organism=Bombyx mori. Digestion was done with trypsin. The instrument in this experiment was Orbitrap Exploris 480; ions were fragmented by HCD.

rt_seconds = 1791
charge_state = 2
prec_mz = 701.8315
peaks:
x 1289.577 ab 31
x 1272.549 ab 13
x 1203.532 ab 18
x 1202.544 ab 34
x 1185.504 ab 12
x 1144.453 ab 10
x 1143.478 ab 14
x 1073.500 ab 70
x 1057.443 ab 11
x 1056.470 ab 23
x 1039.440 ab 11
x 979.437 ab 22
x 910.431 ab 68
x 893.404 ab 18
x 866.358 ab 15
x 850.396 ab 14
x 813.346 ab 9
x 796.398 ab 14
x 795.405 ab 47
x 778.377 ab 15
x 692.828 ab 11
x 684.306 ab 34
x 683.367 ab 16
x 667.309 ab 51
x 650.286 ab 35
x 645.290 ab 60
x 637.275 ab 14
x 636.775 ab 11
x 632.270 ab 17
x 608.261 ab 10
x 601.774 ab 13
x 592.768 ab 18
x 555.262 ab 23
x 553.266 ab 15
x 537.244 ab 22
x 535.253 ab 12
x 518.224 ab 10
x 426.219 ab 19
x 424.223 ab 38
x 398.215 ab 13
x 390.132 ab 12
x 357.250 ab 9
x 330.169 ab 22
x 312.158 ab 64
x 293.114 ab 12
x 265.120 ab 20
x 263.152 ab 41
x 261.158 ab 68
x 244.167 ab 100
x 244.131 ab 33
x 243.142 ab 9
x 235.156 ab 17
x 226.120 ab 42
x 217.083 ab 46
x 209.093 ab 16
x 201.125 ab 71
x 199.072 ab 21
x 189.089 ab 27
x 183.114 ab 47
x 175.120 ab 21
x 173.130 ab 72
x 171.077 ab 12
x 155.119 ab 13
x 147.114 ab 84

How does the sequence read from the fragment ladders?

The precursor at m/z 701.8315 with charge 2+ has a neutral mass of 1401.648 Da.

y series, C-terminal end first, starting from the mass of water plus a proton (19.018):
y1 147.114: +128.096 = K
y2 261.158: +114.044 = N
y3 424.223: +163.065 = Y
y4 553.266: +129.043 = E
y5 667.309: +114.043 = N
y6 795.405: +128.096 = K
y7 910.431: +115.026 = D
y8 1073.500: +163.069 = Y
y9 1202.544: +129.044 = E
y10 1289.577: +87.033 = S
What remains between the final y ion and the whole peptide (MH+)? 113.08 = L/I

b fragments, read from the N-terminus, starting with one proton (1.007):
b2 201.125: +200.118 = a gap consistent with L/I + S, or T + V
b3 330.169: +129.044 = E
b5 608.261: +278.092 = a gap consistent with D + Y, or F + M, or M + M(+15.99)
b7 850.396: +242.135 = a gap consistent with E + L/I, or K + N
b8 979.437: +129.041 = E
How far from the last b ion to MH+ minus water? 405.21 = an unread stretch

The spectrum is assigned to LSEYDKNEYNK, calculated mass 1401.641 Da. Caveat: nothing in these steps tells L from I.

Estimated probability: 99%
Annotation: 147.11 [y1], 261.16 [y2], 424.22 [y3], 553.27 [y4], 667.31 [y5], 795.41 [y6], 910.43 [y7], 1073.50 [y8], 1202.54 [y9], 601.77 [y9^2], 1289.58 [y10], 645.29 [y10^2], 201.13 [b2], 330.17 [b3], 608.26 [b5], 850.40 [b7], 979.44 [b8], 244.13 [y2-NH3], 535.25 [y4-H2O], 650.29 [y5-NH3], 778.38 [y6-NH3], 893.40 [y7-NH3], 1056.47 [y8-NH3], 1185.50 [y9-NH3], 592.77 [y9-H2O^2], 1272.55 [y10-NH3], 636.78 [y10-NH3^2], 183.11 [b2-H2O], 312.16 [b3-H2O], 173.13 [a2], 692.83 [precursor-H2O^2], 189.09 [int. SE-CO], 199.07 [int. SE-H2O], 217.08 [int. SE], 265.12 [int. EY-CO], 293.11 [int. EY], 637.28 [y10-NH3^2 13C]